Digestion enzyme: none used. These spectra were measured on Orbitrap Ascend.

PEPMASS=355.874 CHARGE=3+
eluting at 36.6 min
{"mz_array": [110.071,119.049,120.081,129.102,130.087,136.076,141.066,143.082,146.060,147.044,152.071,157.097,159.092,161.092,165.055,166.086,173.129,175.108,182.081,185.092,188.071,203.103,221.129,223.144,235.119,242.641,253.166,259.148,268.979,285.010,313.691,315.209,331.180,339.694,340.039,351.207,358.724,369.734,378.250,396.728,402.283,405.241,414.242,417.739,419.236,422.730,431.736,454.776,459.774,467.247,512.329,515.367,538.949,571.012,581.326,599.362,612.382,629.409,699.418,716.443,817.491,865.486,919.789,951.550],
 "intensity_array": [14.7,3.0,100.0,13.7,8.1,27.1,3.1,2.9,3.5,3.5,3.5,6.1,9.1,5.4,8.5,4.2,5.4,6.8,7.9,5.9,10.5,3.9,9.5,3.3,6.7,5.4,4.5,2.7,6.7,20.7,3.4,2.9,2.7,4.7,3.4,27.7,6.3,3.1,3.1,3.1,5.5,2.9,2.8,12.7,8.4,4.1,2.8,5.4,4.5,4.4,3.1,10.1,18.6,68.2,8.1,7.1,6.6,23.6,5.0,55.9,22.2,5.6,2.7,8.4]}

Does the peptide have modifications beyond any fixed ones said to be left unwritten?
No, none to report.

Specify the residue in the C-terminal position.
Residue: valine (V).

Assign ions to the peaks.
402.283 -> y3 | 515.367 -> y4 | 629.409 -> y5 | 315.209 -> y5++ | 716.443 -> y6 | 358.724 -> y6++ | 817.491 -> y7 | 459.774 -> y8++ | 612.382 -> y5-NH3 | 699.418 -> y6-NH3 | 221.129 -> a2 | 512.329 -> internal-NIRK | 120.081 -> Imm-F

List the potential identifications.
1. FTTSNIRKV 99%

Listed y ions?
y3, y4, y5, y6, y7 and y8.